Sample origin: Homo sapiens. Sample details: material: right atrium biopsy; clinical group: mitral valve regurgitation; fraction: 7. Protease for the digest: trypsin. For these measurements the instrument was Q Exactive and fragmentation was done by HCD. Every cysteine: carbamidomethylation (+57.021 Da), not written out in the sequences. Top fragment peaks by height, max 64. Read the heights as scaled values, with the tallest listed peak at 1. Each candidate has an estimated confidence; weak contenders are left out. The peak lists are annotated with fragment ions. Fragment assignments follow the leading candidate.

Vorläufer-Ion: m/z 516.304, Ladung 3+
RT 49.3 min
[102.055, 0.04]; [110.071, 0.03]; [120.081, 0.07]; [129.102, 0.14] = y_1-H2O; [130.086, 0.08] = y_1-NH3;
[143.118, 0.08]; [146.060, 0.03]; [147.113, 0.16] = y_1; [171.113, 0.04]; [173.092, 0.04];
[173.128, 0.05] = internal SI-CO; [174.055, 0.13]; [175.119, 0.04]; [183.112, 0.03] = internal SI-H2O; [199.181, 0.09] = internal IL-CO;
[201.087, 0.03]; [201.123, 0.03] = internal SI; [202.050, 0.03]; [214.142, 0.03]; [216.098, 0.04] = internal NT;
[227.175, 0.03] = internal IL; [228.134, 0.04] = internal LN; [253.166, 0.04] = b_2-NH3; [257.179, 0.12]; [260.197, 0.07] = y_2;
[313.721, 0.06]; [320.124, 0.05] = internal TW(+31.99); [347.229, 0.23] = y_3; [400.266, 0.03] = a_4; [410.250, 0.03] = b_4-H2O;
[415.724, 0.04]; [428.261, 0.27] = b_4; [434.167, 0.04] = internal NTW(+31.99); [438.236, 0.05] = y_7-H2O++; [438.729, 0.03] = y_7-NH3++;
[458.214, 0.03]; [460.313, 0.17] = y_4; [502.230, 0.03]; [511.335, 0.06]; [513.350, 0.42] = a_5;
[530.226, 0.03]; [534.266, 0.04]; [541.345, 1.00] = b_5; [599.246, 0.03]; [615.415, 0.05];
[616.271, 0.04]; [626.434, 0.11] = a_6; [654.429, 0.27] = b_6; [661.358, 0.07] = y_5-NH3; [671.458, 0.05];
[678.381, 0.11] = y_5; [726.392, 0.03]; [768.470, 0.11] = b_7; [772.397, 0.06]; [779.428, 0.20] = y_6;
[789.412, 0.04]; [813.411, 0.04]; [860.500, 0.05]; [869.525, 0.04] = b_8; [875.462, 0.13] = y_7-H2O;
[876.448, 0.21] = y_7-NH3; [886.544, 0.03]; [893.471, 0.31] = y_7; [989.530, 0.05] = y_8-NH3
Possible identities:
1) LRASILNTW(+31.99)ISLK (prob. 0.90)
Bonds covered: 9 of 12
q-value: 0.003
From protein: Bifunctional phosphoribosylaminoimidazole carboxylase/phosphoribosylaminoimidazole succinocarboxamide synthetase (PAICS, P22234)
Location: 402-414
Neutral mass: 1545.890 Da